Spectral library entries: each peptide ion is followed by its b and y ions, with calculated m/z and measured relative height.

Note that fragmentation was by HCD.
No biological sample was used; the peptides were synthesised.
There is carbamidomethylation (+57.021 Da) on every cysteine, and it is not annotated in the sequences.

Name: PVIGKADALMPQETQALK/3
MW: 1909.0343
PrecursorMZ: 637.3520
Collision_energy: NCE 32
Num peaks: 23
147.113 180 y(1)
197.128 274 b(2)
260.197 52 y(2)
310.213 71 b(3)
331.234 48 y(3)
367.234 23 b(4)
376.719 68 b(8)++
433.261 111 b(9)++
457.751 779 y(8)++
459.293 44 y(4)
495.329 47 b(5)
523.271 84 y(9)++
560.340 90 y(5)
566.366 42 b(6)
611.337 24 b(12)++
681.393 42 b(7)
689.383 187 y(6)
752.430 145 b(8)
817.441 192 y(7)
865.514 410 b(9)
914.494 999 y(8)
996.555 150 b(10)
1045.535 72 y(9)

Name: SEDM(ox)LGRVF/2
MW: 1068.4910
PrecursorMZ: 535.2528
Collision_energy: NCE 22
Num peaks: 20
166.086 310 y(1)
217.082 559 b(2)
265.155 241 y(2)
332.109 223 b(3)
369.702 42 y(6)++
403.179 286 b(7)++
421.256 104 y(3)
427.215 552 y(7)++
452.713 477 b(8)++
478.277 999 y(4)
479.144 256 b(4)
491.737 71 y(8)++
591.361 513 y(5)
592.228 227 b(5)
649.250 38 b(6)
738.397 251 y(6)
805.351 399 b(7)
853.424 973 y(7)
904.419 366 b(8)
982.466 11 y(8)

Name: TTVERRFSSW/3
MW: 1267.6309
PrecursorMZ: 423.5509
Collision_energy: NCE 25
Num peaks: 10
203.103 73 b(2)
205.097 101 y(1)
292.129 17 y(2)
372.212 4 b(6)++
419.720 54 y(6)++
484.241 70 y(7)++
489.262 29 b(8)++
532.778 198 b(9)++
533.775 999 y(8)++
584.299 869 y(9)++

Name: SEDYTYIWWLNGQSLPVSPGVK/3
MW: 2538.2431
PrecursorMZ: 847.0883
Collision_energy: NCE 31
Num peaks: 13
147.113 138 y(1)
217.082 166 b(2)
332.109 202 b(3)
342.208 138 y(7)++
400.255 567 y(4)
487.287 306 y(5)
683.409 999 y(7)
759.283 114 b(6)
796.493 200 y(8)
883.525 327 y(9)
1068.605 136 y(11)
1182.648 173 y(12)
1295.732 84 y(13)

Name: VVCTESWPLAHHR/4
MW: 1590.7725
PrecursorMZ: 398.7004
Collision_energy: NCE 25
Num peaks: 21
175.119 69 y(1)
199.144 97 b(2)
225.122 13 y(3)++
244.142 82 y(6)+++
260.641 41 y(4)++
312.178 54 y(2)
317.183 83 y(5)++
359.175 68 b(3)
365.709 999 y(6)++
449.237 90 y(3)
458.749 94 y(7)++
460.222 28 b(4)
465.219 9 y(11)+++
502.265 63 y(8)++
520.274 282 y(4)
566.786 9 y(9)++
589.265 25 b(5)
617.310 9 y(10)++
633.358 123 y(5)
676.297 22 b(6)
730.411 125 y(6)

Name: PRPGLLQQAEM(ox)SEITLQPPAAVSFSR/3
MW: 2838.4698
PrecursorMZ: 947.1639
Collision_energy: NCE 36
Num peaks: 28
175.119 71 y(1)
254.161 181 b(2)
262.151 13 y(2)
417.727 72 y(8)++
466.253 144 y(9)++
481.283 18 b(9)++
496.251 66 y(4)
545.804 57 b(10)++
595.320 15 y(5)
619.322 48 b(11)++
634.404 54 b(6)
662.838 27 b(12)++
666.357 52 y(6)
727.359 143 b(13)++
737.394 59 y(7)
762.462 69 b(7)
783.901 28 b(14)++
834.447 231 y(8)
890.521 73 b(8)
931.500 999 y(9)
961.558 72 b(9)
1059.558 140 y(10)
1090.600 96 b(10)
1172.642 101 y(11)
1237.636 17 b(11)
1273.690 104 y(12)
1386.774 26 y(13)
1453.710 26 b(13)

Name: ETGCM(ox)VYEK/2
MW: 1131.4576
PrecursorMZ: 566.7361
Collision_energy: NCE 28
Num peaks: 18
147.113 613 y(1)
231.098 196 b(2)
276.155 544 y(2)
343.165 3 y(5)++
423.180 303 y(6)++
439.219 999 y(3)
448.150 12 b(4)
451.691 590 y(7)++
502.215 302 y(8)++
538.287 442 y(4)
595.185 5 b(5)
685.323 584 y(5)
694.253 26 b(6)
845.353 170 y(6)
857.317 22 b(7)
902.375 807 y(7)
986.359 18 b(8)
1003.422 47 y(8)

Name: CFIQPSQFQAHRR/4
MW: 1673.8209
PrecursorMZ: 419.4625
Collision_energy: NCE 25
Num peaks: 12
175.119 67 y(1)
270.162 16 y(4)++
308.106 334 b(2)
334.191 58 y(5)++
376.200 302 y(9)+++
407.725 572 y(6)++
421.190 370 b(3)
471.754 958 y(7)++
515.271 495 y(8)++
549.249 212 b(4)
563.797 999 y(9)++
646.302 17 b(5)

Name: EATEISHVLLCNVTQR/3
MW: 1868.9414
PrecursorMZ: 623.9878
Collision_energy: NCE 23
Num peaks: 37
175.119 74 y(1)
201.087 181 b(2)
252.150 19 y(4)++
302.135 55 b(3)
303.178 99 y(2)
309.172 39 y(5)++
389.187 337 y(6)++
404.225 999 y(3)
431.177 24 b(4)
434.214 36 b(8)++
445.729 225 y(7)++
490.756 72 b(9)++
502.271 54 y(8)++
503.294 263 y(4)
544.261 22 b(5)
547.298 72 b(10)++
551.805 18 y(9)++
617.337 655 y(5)
620.335 68 y(10)++
627.313 46 b(11)++
663.851 490 y(11)++
684.335 47 b(12)++
720.393 442 y(12)++
733.869 74 b(13)++
777.367 767 y(6)
784.393 13 b(14)++
784.914 249 y(13)++
835.438 668 y(14)++
867.421 84 b(8)
870.957 60 y(15)++
890.451 351 y(7)
980.505 124 b(9)
1003.535 89 y(8)
1093.589 79 b(10)
1102.604 23 y(9)
1253.620 18 b(11)
1367.662 10 b(12)

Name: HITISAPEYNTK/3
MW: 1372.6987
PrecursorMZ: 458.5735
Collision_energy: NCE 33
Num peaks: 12
147.113 833 y(1)
248.160 84 y(2)
251.150 826 b(2)
352.198 350 b(3)
362.203 197 y(3)
376.185 999 y(6)++
465.282 91 b(4)
525.267 522 y(4)
552.314 187 b(5)
623.351 157 b(6)
654.309 471 y(5)
751.362 614 y(6)

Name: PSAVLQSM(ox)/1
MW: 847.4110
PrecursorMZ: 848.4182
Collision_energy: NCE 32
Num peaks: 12
166.053 120 y(1)
185.092 106 b(2)
253.085 434 y(2)
256.129 637 b(3)
355.198 999 b(4)
381.144 157 y(3)
468.282 375 b(5)
494.228 164 y(4)
593.296 25 y(5)
596.340 208 b(6)
664.333 11 y(6)
683.372 58 b(7)

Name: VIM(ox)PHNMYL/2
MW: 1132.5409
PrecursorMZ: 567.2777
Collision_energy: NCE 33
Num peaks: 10
132.102 661 y(1)
213.160 999 b(2)
295.165 608 y(2)
354.679 421 b(6)++
360.195 378 b(3)
677.308 843 y(5)
708.350 499 b(6)
774.360 810 y(6)
839.390 820 b(7)
921.396 618 y(7)

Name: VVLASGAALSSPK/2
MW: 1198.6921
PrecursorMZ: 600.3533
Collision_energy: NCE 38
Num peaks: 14
147.113 203 y(1)
199.144 999 b(2)
244.166 391 y(2)
312.228 214 b(3)
331.198 273 y(3)
383.265 21 b(4)
418.230 260 y(4)
531.314 154 y(5)
602.351 150 y(6)
673.388 42 y(7)
730.409 217 y(8)
817.441 491 y(9)
888.479 447 y(10)
1001.563 359 y(11)

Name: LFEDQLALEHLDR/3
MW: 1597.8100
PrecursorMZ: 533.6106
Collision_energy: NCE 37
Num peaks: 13
175.119 452 y(1)
261.160 294 b(2)
270.648 85 y(4)++
290.146 104 y(2)
403.230 168 y(3)
427.230 102 y(7)++
540.289 459 y(4)
669.331 502 y(5)
782.416 527 y(6)
853.453 999 y(7)
966.537 340 y(8)
1094.595 69 y(9)
1209.622 107 y(10)